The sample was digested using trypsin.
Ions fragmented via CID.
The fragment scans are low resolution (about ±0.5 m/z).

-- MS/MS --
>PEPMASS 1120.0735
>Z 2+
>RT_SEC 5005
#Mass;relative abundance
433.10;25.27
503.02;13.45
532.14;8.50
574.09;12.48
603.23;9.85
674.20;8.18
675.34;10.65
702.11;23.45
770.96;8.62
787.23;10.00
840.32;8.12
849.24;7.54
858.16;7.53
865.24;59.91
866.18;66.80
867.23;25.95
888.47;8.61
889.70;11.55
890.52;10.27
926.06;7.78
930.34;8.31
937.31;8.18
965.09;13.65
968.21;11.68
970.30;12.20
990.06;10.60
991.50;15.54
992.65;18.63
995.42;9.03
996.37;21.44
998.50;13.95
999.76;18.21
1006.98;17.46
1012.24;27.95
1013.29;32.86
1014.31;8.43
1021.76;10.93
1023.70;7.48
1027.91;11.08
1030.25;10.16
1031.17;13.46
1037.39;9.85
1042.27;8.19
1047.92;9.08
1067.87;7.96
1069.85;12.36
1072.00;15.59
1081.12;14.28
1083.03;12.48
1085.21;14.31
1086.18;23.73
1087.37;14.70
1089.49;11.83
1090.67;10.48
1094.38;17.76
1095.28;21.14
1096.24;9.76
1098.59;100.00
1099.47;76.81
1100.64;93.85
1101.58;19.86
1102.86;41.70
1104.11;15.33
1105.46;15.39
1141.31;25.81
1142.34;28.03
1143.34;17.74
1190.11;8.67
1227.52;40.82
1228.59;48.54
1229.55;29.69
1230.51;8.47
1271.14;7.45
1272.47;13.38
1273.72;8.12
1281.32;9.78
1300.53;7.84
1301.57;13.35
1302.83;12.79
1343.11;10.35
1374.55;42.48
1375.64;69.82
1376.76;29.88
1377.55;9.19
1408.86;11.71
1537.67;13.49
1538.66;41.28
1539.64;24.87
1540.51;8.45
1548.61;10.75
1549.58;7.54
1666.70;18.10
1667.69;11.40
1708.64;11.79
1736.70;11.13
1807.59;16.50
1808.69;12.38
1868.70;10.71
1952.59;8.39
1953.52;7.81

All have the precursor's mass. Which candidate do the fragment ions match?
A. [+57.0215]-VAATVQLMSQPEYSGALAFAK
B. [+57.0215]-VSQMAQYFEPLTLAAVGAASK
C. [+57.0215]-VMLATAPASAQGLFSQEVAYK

B, that is, [+57.0215]-VSQMAQYFEPLTLAAVGAASK. Matched b and y ions: 4 for A, 19 for B and 5 for C.

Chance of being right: 0.90
Annotation: 1098.59 = y12+; 1099.47 = y12+ iso1; 865.24 = b7+; 1374.55 = y14+; 1227.52 = y13+; 1012.24 = b8+; 1141.31 = b9+; 433.10 = y5+; 702.11 = b6+; 998.50 = y19++; 1537.67 = y15+; 503.02 = b4+; 574.09 = b5+; 1736.70 = y17+; 1548.61 = b13-NH3+; 787.23 = y9+; 603.23 = y7+; 888.47 = y10+; 532.14 = y6+; 674.20 = y8+; 1549.58 = b13-NH3+ iso1